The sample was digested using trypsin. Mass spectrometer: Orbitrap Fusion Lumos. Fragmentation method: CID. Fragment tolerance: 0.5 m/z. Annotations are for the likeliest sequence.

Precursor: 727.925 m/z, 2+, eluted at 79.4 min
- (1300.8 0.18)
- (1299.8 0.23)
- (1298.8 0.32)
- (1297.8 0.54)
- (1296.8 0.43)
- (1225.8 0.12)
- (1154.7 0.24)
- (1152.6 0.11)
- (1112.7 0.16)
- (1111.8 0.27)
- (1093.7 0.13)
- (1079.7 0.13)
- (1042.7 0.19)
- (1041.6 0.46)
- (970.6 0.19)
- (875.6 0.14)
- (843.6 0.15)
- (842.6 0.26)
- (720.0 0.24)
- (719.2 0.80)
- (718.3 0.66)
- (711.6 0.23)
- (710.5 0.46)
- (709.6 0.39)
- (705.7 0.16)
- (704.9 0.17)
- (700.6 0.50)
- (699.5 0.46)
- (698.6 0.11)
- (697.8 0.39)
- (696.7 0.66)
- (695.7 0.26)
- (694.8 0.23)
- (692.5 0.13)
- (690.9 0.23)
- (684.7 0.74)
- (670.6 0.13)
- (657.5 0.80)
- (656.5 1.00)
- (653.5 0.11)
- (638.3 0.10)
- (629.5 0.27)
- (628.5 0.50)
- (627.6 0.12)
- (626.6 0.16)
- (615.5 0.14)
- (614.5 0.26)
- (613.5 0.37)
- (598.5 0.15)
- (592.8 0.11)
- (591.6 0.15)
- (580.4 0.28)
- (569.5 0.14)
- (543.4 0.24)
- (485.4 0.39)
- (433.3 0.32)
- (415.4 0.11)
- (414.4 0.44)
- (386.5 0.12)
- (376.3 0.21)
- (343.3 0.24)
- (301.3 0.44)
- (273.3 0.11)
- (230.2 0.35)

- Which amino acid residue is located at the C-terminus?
  Lysine (K).

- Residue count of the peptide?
  Number of residues: 9.

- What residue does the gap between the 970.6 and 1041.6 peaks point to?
  The spacing of 71.0 matches alanine (A), whose residue mass is 71.0.

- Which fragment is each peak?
  y1 (376.3), y2 (433.3), y3 (580.4), y5 (842.6), y6 (970.6), y7 (1041.6), y8 (1154.7), b1 (301.3), b2 (414.4), b3 (485.4), b4 (613.5), b6 (875.6), b8 (1079.7), a1 (273.3), a2 (386.5), prec-H2O^2 (719.2), y5 M+1 (843.6), y7 M+1 (1042.7)

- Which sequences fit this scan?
  [+229.1629]-AIAQDFFGK[+229.1629]
Reliability: 99%

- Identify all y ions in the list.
  y1, y2, y3, y5, y6, y7 and y8.

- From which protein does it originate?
  Glycosyl transferase (Synpcc7942_2287, Q31KV2), residues 310 to 318.

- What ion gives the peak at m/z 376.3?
  The ion y1 accounts for m/z 376.3: the last residue (K), charge 1+.